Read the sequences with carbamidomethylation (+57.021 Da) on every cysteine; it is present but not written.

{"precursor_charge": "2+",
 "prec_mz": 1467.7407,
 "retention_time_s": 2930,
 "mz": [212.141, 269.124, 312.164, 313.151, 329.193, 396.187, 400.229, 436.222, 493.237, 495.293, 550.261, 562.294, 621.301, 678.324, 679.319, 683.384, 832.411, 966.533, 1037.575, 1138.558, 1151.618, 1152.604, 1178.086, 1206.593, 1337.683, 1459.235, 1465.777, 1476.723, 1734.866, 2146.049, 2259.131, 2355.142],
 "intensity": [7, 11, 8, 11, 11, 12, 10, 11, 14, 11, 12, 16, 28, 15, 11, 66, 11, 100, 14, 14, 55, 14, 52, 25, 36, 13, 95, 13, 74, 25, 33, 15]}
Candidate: GPTGPIGPP(+15.99)GPAGQPGDKGEGGAP(+15.99)GLP(+15.99)GIAGPR, 35%
Observed mass: 2933.467 Da
Fragment ions:
- y3, 329.193
- y4, 400.229
- y7, 683.384
- y10, 966.533
- y11, 1037.575
- y13, 1151.618
- y15, 1337.683
- y16, 1465.777
- y19, 1734.866
- y26, 2355.142
- y26++, 1178.086
- y27++, 1206.593
- b4, 313.151
- y3-NH3, 312.164
- b7-H2O, 562.294
- precursor-NH3++, 1459.235
- P(+15.99)GPAG internal, 396.187
- PP(+15.99)GPA internal, 436.222
- PP(+15.99)GPAG internal, 493.237

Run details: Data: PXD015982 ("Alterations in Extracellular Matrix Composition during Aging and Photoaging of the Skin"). Sample source (organism): Homo sapiens. Experimental condition: material: skin, inner arm (sun-protected); extract: insoluble ECM fraction (CNBr digest). Proteins were digested with trypsin. Analysis was carried out on LTQ Orbitrap Velos.